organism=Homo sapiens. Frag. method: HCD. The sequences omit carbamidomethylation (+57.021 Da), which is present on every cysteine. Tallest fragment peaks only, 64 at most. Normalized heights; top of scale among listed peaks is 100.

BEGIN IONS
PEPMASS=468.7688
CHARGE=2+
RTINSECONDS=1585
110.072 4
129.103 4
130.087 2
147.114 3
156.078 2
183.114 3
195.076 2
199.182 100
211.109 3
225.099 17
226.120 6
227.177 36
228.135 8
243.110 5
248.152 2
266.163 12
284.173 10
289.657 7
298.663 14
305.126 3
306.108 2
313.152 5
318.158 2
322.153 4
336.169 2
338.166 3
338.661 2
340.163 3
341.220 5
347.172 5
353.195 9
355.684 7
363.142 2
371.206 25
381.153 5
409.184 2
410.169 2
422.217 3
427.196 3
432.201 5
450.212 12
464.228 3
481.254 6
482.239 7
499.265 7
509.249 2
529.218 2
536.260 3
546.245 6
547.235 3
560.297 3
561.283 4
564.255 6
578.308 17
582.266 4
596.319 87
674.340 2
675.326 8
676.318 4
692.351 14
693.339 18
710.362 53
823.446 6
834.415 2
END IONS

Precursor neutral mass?
M = (m/z − 1.00728) × 2 = 935.523 Da.

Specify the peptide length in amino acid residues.
8 residues.

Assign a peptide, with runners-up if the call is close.
LLNPQSHK
Estimated confidence: 99%

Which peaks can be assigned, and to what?
199.18 is a2, 596.32 is y5, 710.36 is y6, 227.18 is b2, 371.21 is y3, 693.34 is y6-NH3, 578.31 is y5-H2O, 225.10 is internal SH, 298.66 is y5++, 692.35 is y6-H2O, 266.16 is y2-H2O, 450.21 is internal PQSH, 284.17 is y2, 353.20 is y3-H2O, 228.14 is internal LN, 289.66 is y5-H2O++, 355.68 is y6++, 499.27 is y4, 482.24 is y4-NH3, 823.45 is y7, 226.12 is internal PQ, 481.25 is y4-H2O, 341.22 is b3, 347.17 is y6-NH3++, 313.15 is internal PQS, 129.10 is y1-H2O, 110.07 is immonium H, 147.11 is y1, 340.16 is internal NPQ, 427.20 is internal NPQS, 130.09 is y1-NH3

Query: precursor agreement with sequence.
The theoretical value, m/z 468.7667, yields a relative error of +4.5 ppm.

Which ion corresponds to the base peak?
Ion a2 is the peak at m/z 199.182: the first 2 residues (LL), charge 1+, minus CO.

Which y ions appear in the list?
y1, y2, y3, y4, y5, y6 and y7.